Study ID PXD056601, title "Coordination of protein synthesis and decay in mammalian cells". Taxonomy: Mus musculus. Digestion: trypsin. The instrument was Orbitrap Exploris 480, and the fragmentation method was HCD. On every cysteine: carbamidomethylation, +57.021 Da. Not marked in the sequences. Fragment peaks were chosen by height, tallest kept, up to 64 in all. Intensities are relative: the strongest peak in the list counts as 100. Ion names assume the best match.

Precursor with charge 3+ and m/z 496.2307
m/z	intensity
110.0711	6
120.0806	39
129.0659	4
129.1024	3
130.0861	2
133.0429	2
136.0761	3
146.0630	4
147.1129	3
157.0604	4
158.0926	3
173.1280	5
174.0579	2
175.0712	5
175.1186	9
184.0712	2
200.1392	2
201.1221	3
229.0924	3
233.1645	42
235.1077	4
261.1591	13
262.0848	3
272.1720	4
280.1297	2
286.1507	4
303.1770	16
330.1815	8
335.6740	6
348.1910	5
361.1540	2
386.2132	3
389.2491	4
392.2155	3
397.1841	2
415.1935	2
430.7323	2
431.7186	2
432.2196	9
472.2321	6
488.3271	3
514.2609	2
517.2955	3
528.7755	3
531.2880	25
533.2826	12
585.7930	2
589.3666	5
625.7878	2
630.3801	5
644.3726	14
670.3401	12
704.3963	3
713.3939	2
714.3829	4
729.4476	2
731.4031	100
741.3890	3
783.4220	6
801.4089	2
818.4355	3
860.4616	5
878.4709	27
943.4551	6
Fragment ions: imm F (120.08) | y5 (670.34) | y4 (533.28) | y1 (175.12) | y5++ (335.67) | y6 (783.42) | y7 (943.46) | y7++ (472.23) | imm H (110.07) | a2 (175.07) | y2 (272.17) | y3 (386.21) | y6++ (392.22) | y1-NH3 (158.09) | y8++ (528.78) | imm C(cam) (133.04) | y9++ (585.79)
Likeliest peptide: DSNNLCLHFNPR
Assignment confidence: 99%
Formula: C62H95N21O20S
Mass error: -5.4 ppm
Matched intensity: 25%
Bonds covered: 9 of 11
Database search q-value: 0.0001
Protein match: Galectin-1 (Lgals1, P16045)
Position in protein: 38-49
Organism: Mus musculus
Precursor neutral mass: 1485.670 Da
Order not shown by the fragments: D1-N3
Probable second peptide in the scan: M(ox)NVLADALK (2+, m/z 495.77): y1 (147.11) | b2 (262.08) | b3 (361.15) | y5 (517.30) | y6 (630.38) | y7 (729.45)